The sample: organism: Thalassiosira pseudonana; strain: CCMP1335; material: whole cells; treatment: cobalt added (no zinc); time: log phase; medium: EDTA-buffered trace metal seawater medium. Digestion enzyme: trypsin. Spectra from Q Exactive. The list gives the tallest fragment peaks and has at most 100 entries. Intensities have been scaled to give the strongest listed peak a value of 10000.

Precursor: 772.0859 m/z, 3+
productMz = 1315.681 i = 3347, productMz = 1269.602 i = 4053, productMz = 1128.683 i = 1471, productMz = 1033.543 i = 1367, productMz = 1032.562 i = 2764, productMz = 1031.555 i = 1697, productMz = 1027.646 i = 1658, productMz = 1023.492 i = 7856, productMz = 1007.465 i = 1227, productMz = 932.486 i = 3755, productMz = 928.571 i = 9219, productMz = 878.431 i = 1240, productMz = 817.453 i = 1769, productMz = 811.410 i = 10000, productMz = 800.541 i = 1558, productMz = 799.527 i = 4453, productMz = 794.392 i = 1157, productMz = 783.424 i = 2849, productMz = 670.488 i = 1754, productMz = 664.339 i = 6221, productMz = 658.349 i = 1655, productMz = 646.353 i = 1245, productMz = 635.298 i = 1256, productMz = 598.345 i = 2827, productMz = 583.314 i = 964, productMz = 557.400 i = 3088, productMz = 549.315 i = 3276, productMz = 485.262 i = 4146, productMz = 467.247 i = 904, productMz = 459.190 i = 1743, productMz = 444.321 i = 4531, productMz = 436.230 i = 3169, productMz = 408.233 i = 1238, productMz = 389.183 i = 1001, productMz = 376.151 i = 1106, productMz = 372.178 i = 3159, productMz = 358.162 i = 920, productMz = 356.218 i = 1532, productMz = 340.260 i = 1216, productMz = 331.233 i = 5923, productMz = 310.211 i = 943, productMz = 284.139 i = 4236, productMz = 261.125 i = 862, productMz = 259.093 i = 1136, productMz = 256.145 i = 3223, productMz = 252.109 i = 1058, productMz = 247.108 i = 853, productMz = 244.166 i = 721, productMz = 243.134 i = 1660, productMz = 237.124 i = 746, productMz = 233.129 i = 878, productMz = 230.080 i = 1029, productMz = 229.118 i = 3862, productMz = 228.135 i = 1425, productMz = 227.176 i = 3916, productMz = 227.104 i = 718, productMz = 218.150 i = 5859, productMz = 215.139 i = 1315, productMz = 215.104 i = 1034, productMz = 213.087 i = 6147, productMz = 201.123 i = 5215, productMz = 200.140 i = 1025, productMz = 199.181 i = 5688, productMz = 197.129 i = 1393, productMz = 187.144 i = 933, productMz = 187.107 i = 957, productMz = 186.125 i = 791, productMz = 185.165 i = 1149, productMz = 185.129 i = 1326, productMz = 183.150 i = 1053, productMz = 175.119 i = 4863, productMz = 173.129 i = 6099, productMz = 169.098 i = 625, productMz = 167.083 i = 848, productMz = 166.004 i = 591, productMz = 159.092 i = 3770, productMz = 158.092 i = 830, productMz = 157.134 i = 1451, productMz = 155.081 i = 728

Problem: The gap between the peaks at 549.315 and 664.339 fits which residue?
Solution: Difference 115.024, in line with aspartate (D) (residue mass 115.027).

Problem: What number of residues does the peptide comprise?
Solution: Residues: 20.

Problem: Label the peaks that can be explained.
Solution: 218.150 y2; 331.233 y3; 444.321 y4; 557.400 y5; 670.488 y6; 799.527 y7; 928.571 y8; 1027.646 y9; 1128.683 y10; 185.129 b2; 436.230 b4; 549.315 b5; 664.339 b6; 811.410 b7; 1023.492 b9; 200.140 y2-18; 201.123 y2-17; 794.392 b7-17; 1269.602 b11-18; 635.298 b11-18^2+; 157.134 a2; 408.233 a4; 199.181 int LL-28; 213.087 int PD; 215.139 int EL-28; 227.176 int LL; 229.118 int ID; 243.134 int EL; 252.109 int NH; 259.093 int EE; 340.260 int LLI; 356.218 int ELL; 358.162 int VEE; 372.178 int EEL; 376.151 int PDY; 485.262 int EELL

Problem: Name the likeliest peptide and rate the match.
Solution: IANHIDFPDYTVEELLIIAK
Confidence: confident